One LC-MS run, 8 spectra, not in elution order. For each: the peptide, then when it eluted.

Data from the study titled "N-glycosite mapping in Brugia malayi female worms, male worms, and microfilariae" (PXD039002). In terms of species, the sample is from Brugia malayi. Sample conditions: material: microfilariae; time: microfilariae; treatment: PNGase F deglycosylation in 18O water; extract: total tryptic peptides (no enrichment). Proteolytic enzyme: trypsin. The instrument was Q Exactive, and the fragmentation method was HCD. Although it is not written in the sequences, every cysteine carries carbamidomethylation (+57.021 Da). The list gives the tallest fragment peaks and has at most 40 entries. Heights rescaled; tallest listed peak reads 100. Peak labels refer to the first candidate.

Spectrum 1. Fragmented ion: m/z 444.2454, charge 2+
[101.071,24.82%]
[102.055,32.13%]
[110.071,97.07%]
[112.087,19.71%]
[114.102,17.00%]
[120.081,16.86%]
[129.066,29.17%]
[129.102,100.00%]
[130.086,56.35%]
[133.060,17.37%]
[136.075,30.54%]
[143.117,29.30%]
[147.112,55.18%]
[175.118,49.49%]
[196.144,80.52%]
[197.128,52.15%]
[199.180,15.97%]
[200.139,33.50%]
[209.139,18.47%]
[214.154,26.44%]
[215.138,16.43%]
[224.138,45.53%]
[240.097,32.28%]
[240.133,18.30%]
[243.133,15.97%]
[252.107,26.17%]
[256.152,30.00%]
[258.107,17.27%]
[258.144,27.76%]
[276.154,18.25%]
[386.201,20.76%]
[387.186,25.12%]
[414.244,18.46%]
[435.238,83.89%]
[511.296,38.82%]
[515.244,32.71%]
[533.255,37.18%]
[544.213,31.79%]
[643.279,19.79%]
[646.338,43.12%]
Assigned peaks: {"147.112": "y1+ +K", "276.154": "y2+ +E", "533.255": "y4+ +EQ", "646.338": "y5+ +L", "129.102": "y1-H2O+", "130.086": "y1-NH3+", "258.144": "y2-H2O+", "386.201": "y3-H2O+", "387.186": "y3-NH3+", "515.244": "y4-H2O+", "224.138": "b2-H2O+", "101.071": "a1+", "214.154": "a2+", "435.238": "p-H2O++", "102.055": "immonium E"}
Sequence: QLLEQEK, 98%
RT: 26.3 min

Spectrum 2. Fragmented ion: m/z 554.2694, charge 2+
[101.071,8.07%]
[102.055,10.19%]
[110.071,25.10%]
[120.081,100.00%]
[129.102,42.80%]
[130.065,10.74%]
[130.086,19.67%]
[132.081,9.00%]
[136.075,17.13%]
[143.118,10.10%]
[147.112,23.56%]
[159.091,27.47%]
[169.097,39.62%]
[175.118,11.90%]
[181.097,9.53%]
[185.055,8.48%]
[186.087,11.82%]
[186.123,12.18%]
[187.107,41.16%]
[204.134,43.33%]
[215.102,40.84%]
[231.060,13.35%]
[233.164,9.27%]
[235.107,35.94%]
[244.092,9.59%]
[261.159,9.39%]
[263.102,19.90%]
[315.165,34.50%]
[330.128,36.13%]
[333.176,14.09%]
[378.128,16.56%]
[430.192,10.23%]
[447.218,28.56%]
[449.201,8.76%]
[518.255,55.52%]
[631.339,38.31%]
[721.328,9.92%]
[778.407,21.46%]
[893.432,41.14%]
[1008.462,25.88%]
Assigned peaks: {"147.112": "y1+ +K", "204.134": "y2+ +G", "333.176": "y3+ +E", "447.218": "y4+ +N", "518.255": "y5+ +A", "631.339": "y6+ +L", "778.407": "y7+ +F", "893.432": "y8+ +D", "1008.462": "y9+ +D", "215.102": "b2+ +VD", "330.128": "b3+ +D", "129.102": "y1-H2O+", "130.086": "y1-NH3+", "186.123": "y2-H2O+", "315.165": "y3-H2O+", "430.192": "y4-NH3+", "187.107": "a2+", "186.087": "int(AN)", "231.060": "int(DD)", "233.164": "int(FL-CO)", "235.107": "int(DF-CO)", "244.092": "int(NE)", "261.159": "int(FL)", "263.102": "int(DF)", "378.128": "int(DDF)", "102.055": "immonium E", "120.081": "immonium F"}
Sequence: VDDFLANEGK, 99%
RT: 47.3 min

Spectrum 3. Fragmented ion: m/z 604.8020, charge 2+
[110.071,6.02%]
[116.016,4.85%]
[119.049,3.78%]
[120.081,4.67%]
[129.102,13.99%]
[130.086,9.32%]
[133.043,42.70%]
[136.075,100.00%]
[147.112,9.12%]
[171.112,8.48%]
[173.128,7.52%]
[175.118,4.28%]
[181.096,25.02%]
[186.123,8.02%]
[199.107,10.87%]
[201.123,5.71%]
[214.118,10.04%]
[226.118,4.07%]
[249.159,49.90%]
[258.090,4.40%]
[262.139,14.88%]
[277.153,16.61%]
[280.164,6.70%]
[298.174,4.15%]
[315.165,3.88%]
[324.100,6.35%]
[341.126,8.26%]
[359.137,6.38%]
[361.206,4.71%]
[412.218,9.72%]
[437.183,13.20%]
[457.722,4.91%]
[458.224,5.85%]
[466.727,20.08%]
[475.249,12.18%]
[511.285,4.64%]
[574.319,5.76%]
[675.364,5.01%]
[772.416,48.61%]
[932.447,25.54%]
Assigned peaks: {"147.112": "y1+ +K", "262.139": "y2+ +D", "361.206": "y3+ +V", "475.249": "y4+ +N", "574.319": "y5+ +V", "675.364": "y6+ +T", "772.416": "y7+ +P", "932.447": "y8+ +C", "466.727": "y8++", "277.153": "b2+ +LY", "437.183": "b3+ +C", "129.102": "y1-H2O+", "130.086": "y1-NH3+", "458.224": "y4-NH3+", "457.722": "y8-H2O++", "249.159": "a2+", "171.112": "int(PT-CO)", "173.128": "int(TV-CO)", "181.096": "int(PT-H2O)", "186.123": "int(VN-CO)", "199.107": "int(PT)", "201.123": "int(TV)", "214.118": "int(VN)", "258.090": "int(CP)", "280.164": "int(PTV-H2O)", "298.174": "int(PTV)", "315.165": "int(TVN)", "324.100": "int(YC)", "341.126": "int(CPT-H2O)", "359.137": "int(CPT)", "412.218": "int(PTVN)", "511.285": "int(PTVNV)", "133.043": "immonium C(cam)", "136.075": "immonium Y"}
Sequence: LYCPTVNVDK, 99%
RT: 46.9 min

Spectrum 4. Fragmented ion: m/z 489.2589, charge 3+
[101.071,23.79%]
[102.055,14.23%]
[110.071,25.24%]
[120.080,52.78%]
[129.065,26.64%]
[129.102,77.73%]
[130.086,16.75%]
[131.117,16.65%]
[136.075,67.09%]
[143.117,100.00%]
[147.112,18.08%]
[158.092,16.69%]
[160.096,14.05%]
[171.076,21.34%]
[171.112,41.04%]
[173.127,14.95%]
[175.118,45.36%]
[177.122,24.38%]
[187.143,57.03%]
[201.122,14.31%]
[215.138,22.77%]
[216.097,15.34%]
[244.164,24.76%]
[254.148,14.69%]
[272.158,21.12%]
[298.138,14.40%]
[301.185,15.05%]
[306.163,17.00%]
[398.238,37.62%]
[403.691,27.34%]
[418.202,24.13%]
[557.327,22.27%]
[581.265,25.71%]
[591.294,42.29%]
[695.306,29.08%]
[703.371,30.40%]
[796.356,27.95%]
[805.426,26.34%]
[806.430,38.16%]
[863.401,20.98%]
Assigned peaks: {"175.118": "y1+ +R", "418.202": "y3+ +NE", "581.265": "y4+ +Y", "695.306": "y5+ +N", "796.356": "y6+ +T", "557.327": "b5+", "158.092": "y1-NH3+", "102.055": "immonium E", "136.075": "immonium Y"}
Sequence: LKDTVITNYNER, 99%
RT: 38.6 min

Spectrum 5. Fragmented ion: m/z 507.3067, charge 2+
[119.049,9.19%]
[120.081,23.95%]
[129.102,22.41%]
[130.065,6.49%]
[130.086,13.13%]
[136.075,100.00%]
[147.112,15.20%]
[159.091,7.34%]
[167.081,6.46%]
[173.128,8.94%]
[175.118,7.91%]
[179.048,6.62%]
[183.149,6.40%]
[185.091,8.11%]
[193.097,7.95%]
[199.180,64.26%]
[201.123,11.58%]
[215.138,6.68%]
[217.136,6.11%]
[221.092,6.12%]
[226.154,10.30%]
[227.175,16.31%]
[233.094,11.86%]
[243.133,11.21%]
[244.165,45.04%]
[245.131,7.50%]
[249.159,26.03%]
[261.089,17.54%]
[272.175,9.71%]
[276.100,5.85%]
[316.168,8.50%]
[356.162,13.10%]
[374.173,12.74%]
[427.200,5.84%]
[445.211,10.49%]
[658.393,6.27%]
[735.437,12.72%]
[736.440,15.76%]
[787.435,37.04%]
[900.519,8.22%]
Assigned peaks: {"147.112": "y1+ +K", "244.165": "y2+ +P", "658.393": "y6+", "787.435": "y7+ +E", "900.519": "y8+ +I", "227.175": "b2+ +II", "129.102": "y1-H2O+", "130.086": "y1-NH3+", "226.154": "y2-H2O+", "199.180": "a2+", "316.168": "int(MLA)", "356.162": "int(IEM-H2O)", "374.173": "int(IEM)", "445.211": "int(EMLA)"}
Sequence: IIEMLAVPK, 99%
RT: 70.5 min

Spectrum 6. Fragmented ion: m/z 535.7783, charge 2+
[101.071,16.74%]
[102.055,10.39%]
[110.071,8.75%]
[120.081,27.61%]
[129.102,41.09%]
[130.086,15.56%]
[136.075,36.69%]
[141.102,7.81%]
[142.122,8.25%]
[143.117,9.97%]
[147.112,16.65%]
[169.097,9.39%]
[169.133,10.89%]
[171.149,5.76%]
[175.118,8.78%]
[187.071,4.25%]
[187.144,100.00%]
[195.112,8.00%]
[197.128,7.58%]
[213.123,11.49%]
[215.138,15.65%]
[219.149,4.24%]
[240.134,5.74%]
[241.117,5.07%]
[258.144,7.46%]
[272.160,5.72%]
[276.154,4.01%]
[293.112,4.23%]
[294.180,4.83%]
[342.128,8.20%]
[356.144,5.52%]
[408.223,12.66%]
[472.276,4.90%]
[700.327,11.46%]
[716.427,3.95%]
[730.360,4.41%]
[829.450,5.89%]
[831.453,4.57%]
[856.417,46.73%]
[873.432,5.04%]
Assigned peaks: {"147.112": "y1+ +K", "294.180": "y2+ +F", "408.223": "y4+ +GG", "700.327": "y6+ +YE", "856.417": "y8+ +GV", "215.138": "b2+ +TI", "272.160": "b3+ +G", "129.102": "y1-H2O+", "130.086": "y1-NH3+", "197.128": "b2-H2O+", "187.144": "a2+", "187.071": "int(EG)", "293.112": "int(YE)", "102.055": "immonium E", "120.081": "immonium F", "136.075": "immonium Y"}
Sequence: TIGVYEGGFK, 99%
RT: 52.5 min

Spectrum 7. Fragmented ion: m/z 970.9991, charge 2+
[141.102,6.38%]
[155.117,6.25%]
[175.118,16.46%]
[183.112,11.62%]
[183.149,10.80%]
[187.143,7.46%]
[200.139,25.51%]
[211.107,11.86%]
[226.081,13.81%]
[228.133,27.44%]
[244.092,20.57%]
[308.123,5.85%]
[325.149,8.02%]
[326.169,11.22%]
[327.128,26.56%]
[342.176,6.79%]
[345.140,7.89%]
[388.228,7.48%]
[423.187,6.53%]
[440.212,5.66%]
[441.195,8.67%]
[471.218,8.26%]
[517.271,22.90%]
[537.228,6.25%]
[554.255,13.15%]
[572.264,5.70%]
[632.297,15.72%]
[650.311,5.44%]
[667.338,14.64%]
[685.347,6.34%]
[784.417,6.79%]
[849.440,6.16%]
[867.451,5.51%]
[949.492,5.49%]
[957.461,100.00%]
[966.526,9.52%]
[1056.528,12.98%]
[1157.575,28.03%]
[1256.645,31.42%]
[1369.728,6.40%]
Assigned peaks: {"175.118": "y1+ +R", "388.228": "y3+ +NV", "517.271": "y4+ +E", "632.297": "y5+ +D", "957.461": "y8+ +PID", "1056.528": "y9+ +V", "1157.575": "y10+ +T", "1256.645": "y11+ +V", "1369.728": "y12+ +I", "228.133": "b2+ +NL", "342.176": "b3+ +N", "471.218": "b4+ +E", "572.264": "b5+ +T", "685.347": "b6+ +I", "784.417": "b7+ +V", "211.107": "b2-NH3+", "325.149": "b3-NH3+", "554.255": "b5-H2O+", "667.338": "b6-H2O+", "867.451": "b8-H2O+", "966.526": "b9-H2O+", "200.139": "a2+", "226.081": "int(NE-H2O)", "244.092": "int(NE)", "326.169": "int(PID)", "327.128": "int(NET-H2O)", "345.140": "int(NET)", "441.195": "int(PIDD)"}
Sequence: NLNETIVTVPIDDENVR, 99%
RT: 82.4 min

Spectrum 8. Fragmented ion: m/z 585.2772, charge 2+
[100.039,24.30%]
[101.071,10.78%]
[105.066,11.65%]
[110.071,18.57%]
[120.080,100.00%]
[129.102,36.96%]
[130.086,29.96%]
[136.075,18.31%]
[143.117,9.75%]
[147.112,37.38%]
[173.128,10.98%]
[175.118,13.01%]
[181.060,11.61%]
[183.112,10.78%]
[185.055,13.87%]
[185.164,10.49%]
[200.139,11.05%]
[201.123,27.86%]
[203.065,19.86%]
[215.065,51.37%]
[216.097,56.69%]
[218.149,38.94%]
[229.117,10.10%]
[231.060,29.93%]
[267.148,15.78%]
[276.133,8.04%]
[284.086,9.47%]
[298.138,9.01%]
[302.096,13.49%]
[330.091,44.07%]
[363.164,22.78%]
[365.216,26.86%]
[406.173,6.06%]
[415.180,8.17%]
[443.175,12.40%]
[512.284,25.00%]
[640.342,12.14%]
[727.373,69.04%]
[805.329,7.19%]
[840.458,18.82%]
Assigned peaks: {"147.112": "y1+ +K", "218.149": "y2+ +A", "365.216": "y3+ +F", "512.284": "y4+ +F", "640.342": "y5+ +Q", "727.373": "y6+ +S", "840.458": "y7+ +L", "100.039": "b1+ +(+42.01)-G", "215.065": "b2+ +D", "330.091": "b3+ +D", "443.175": "b4+ +L", "805.329": "b7+ +SQF", "129.102": "y1-H2O+", "130.086": "y1-NH3+", "200.139": "y2-H2O+", "201.123": "y2-NH3+", "302.096": "a3+", "415.180": "a4+", "203.065": "int(DD-CO)", "216.097": "int(SQ)", "229.117": "int(DL)", "231.060": "int(DD)", "276.133": "int(QF)", "363.164": "int(SQF)", "101.071": "immonium Q", "120.080": "immonium F"}
Sequence: (+42.01)-GDDLSQFFAK, 99%
RT: 99.6 min